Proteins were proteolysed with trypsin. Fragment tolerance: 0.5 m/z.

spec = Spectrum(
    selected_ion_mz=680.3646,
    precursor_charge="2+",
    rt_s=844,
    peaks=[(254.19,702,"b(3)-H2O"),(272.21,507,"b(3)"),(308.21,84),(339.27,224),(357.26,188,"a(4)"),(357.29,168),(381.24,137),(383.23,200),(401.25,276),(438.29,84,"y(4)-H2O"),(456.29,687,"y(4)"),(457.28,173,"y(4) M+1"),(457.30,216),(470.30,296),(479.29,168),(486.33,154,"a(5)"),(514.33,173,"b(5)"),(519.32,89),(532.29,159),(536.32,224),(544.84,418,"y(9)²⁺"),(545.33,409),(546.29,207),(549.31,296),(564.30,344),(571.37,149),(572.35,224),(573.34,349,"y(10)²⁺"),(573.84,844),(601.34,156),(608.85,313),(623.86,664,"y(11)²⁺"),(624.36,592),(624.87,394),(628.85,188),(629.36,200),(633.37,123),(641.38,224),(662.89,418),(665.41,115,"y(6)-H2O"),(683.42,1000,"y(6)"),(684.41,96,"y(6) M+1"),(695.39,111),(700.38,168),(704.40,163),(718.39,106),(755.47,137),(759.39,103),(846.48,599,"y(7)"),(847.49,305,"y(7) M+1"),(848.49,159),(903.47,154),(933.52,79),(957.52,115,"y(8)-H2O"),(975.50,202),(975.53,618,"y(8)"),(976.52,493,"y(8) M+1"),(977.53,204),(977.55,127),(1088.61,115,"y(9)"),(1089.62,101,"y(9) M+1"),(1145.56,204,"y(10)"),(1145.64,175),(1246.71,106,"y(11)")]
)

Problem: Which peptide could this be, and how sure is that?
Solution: LTGLEYNLTHAK (firm, 99%)

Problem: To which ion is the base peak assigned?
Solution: m/z 683.42: y(6), the last 6 residues (NLTHAK), charge 1+.

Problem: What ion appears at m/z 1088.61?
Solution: m/z 1088.61 represents y(9), namely the last 9 residues (LEYNLTHAK), charge 1+.

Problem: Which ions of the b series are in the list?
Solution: b3 and b5.

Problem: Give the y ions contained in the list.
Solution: y4, y6, y7, y8, y9, y10 and y11.